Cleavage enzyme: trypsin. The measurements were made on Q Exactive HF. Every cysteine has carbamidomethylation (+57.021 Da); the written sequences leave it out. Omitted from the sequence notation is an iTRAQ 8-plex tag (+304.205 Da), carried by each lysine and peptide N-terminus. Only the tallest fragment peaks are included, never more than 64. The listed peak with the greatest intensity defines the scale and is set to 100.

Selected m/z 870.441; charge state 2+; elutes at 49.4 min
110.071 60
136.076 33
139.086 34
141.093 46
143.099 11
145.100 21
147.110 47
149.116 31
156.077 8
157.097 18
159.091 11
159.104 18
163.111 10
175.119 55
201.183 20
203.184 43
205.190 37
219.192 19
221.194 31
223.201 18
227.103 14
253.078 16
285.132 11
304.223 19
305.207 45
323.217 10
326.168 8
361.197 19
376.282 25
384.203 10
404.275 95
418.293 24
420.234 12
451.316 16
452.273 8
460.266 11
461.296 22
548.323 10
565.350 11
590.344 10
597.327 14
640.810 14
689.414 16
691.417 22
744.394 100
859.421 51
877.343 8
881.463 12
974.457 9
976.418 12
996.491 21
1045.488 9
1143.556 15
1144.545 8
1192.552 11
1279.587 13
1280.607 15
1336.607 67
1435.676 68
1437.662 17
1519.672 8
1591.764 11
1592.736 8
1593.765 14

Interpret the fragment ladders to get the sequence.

Precursor (2+) at m/z 870.441: neutral mass 1738.867 Da.

From the C-terminus, the y series, with water plus one proton (19.018) as its origin:
y1 175.119: +156.101 = R
y2 361.197: +186.078 = W
y3 460.266: +99.069 = V
y4 597.327: +137.061 = H
y5 744.394: +147.067 = F
y6 859.421: +115.027 = D
y7 974.457: +115.036 = D
y8 1045.488: +71.031 = A
y9 1192.552: +147.064 = F
y10 1279.587: +87.035 = S
y11 1336.607: +57.020 = G
Remaining mass between the last y ion and MH+: 403.27 = V with the terminal +304.21

b series, reading in from the N-terminus, initial value a proton (1.007):
b1 404.275: +403.268 = V with the terminal +304.21
b2 461.296: +57.021 = G
b(n) 881.463: +420.167 = a stretch that the mass alone does not identify
b(n) 996.491: +115.028 = D
b(n) 1143.556: +147.065 = F
b(n) 1280.607: +137.051 = H
Beyond the last b ion, up to the whole peptide (MH+, less water): 441.26 = a stretch that the mass alone does not identify

Matched to VGSFADDFHVWR, 1738.873 Da calc.

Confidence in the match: firm
Marked peaks:
175.119,y1
361.197,y2
460.266,y3
597.327,y4
744.394,y5
859.421,y6
974.457,y7
1045.488,y8
1192.552,y9
1279.587,y10
1336.607,y11
404.275,b1
461.296,b2
881.463,b6
996.491,b7
1143.556,b8
1280.607,b9
640.810,b9^2
376.282,a1
285.132,FH internal
384.203,FHV internal
110.071,immonium H
159.091,immonium W